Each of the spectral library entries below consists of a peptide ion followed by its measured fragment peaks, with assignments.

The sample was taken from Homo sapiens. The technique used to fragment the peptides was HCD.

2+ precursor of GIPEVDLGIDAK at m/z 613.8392
120.082	2	?
129.103	8	y1-H2O
130.087	2	y1-NH3
136.077	6	?
143.119	23	a2
147.114	10	y1
171.114	5	b2
199.109	32	int. PE-CO
200.139	2	y2-H2O
201.124	2	y2-NH3
218.151	27	y2
227.104	57	int. PE
229.119	1	int. EV
286.141	5	int. DLG
326.173	11	int. PEV
333.180	12	y3
357.070	4	?
399.225	5	int. DLGI
423.191	1	?
441.201	13	int. PEVD
446.264	4	y4
503.284	14	y5
519.780	5	y10-H2O++
526.289	1	?
528.786	100	y10++
554.284	6	int. PEVDL
611.305	5	b6
616.372	19	y6
714.383	2	?
724.389	4	b7
731.397	27	y7
830.467	61	y8
839.425	15	?
843.039	2	?
866.082	1	?
941.501	4	y9-H2O
959.508	27	y9
1056.561	25	y10
1210.831	2	?
1220.380	1	?
P(correct): 99%

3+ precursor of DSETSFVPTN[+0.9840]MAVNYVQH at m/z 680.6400
110.073	41	imm(H)
120.082	54	imm(F)
129.103	19	?
136.077	100	imm(Y)
156.078	100	y1
171.078	18	?
171.114	39	int. AV
175.073	21	a2
199.109	23	int. PT
203.067	18	b2
207.115	17	?
225.044	17	?
249.099	16	?
266.127	40	y2-H2O
267.109	71	y2-NH3
284.136	46	y2
314.100	51	b3-H2O
314.136	34	int. PTN[+0.9840]
318.147	22	?
383.207	38	y3
415.153	28	b4-H2O
484.171	36	?
502.185	18	b5-H2O
546.268	52	y4
589.267	15	y10++
628.798	16	y11-H2O++
631.242	17	?
637.800	69	y11++
649.253	41	b6-H2O
660.317	77	y5
661.303	72	?
748.322	40	b7-H2O
759.378	22	y6
760.372	51	?
766.326	15	b7
830.418	59	y7
991.477	16	?
1076.494	58	y9
1177.521	18	y10
1274.589	17	y11
P(correct): 90%